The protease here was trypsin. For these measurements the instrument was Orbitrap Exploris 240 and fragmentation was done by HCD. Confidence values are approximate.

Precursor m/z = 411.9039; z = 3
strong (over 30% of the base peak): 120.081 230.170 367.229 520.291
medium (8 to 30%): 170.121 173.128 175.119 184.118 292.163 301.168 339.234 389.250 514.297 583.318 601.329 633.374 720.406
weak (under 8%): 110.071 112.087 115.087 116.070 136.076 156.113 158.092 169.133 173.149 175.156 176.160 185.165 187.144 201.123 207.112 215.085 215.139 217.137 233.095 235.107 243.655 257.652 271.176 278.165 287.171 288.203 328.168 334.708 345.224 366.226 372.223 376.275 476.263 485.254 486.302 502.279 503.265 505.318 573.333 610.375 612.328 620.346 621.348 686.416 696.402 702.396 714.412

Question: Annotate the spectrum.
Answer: 120.081: Imm-F, 367.229: b1, 520.291: y4, 230.170: cleaved tag, 389.250: y3, 175.119: y1, 601.329: b3, 301.168: b3^2+, 633.374: y5, 173.128: int. SL-28, 720.406: y6, 292.163: b3-18^2+, 339.234: a1, 514.297: b2, 184.118: b1^2+, 583.318: b3-18, 187.144: int. TL-28, 257.652: b2^2+, 158.092: y1-17, 288.203: y2, 271.176: y2-17, 110.071: Imm-H, 372.223: y3-17, 215.139: int. TL, 714.412: b4, 573.333: a3, 201.123: int. SL, 686.416: a4, 502.279: y4-18, 235.107: int. FS, 702.396: y6-18, 233.095: int. MT, 215.085: int. MT-18, 112.087: Imm-R-17, 486.302: a2, 503.265: y4-17, 696.402: b4-18, 207.112: int. FS-28

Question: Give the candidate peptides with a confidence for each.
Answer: [TMT6plex]-HFSLMTLR (confidence 99%)

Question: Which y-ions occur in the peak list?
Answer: y1, y2, y3, y4, y5 and y6.